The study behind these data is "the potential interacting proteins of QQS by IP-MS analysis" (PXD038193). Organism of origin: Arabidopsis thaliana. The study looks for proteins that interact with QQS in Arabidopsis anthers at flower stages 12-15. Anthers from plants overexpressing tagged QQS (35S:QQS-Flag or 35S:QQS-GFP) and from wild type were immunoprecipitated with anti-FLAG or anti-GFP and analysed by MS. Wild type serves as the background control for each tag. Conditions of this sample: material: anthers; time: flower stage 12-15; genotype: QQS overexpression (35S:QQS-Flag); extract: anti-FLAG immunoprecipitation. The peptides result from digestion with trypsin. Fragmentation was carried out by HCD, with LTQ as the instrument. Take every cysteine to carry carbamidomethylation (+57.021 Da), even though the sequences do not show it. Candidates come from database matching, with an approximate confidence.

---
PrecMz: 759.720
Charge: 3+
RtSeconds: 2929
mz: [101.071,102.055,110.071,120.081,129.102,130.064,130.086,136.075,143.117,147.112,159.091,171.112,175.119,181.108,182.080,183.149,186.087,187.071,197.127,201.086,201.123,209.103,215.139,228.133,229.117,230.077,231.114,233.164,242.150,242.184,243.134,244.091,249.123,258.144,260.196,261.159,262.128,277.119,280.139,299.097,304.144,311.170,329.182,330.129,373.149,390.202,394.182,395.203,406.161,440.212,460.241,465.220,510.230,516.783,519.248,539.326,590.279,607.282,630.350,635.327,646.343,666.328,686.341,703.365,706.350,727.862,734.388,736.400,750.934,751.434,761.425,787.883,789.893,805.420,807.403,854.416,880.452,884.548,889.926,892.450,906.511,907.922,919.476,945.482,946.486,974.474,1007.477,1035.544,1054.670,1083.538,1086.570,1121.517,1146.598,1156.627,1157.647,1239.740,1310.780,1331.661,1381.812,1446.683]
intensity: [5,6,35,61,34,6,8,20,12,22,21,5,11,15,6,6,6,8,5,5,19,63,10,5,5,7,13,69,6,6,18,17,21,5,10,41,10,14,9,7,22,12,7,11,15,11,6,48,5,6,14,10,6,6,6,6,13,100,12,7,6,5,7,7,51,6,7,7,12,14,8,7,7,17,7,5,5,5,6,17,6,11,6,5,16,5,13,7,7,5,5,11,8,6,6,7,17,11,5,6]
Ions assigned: 175.12 y1 +R; 395.20 y3 +GY; 510.23 y4 +D; 607.28 y5 +P; 304.14 y5^2; 706.35 y6 +V; 805.42 y7 +V; 892.45 y8 +S; 1007.48 y9 +D; 1121.52 y10 +N; 1331.66 y12 +PL; 666.33 y12^2; 1446.68 y13 +D; 261.16 b2 +LF; 390.20 b3 +E; 519.25 b4 +E; 590.28 b5 +A; 703.37 b6 +L; 946.49 b8 +KD; 1156.63 b10 +PL; 727.86 b13-18^2; 233.16 a2; 197.13 internal-VP; 201.09 internal-EA; 228.13 internal-LN; 230.08 internal-ND; 242.18 internal-LK; 249.12 internal-FE-28; 277.12 internal-FE; 330.13 internal-EEA; 406.16 internal-FEE; 440.21 internal-DPLN; 102.06 Imm-E; 120.08 Imm-F; 136.08 Imm-Y
Potential peptides:
1. LFEEALKDPLNDSVVPDGYR | high
Elemental formula: C102H157N25O34 | Monoisotopic mass: 2276.1325 Da | Intensity explained: 50% | Measured neutral mass: 2276.138 Da
Likely co-fragmented peptide: HAANAGLVNALNLIK (2+, m/z 759.94): 147.11 y1; 209.10 b2; 260.20 y2; 280.14 b3; 394.18 b4; 465.22 b5; 635.33 b7; 734.39 b8; 919.48 b10; 1146.60 b12; 1239.74 y12; 1310.78 y13; 1381.81 y14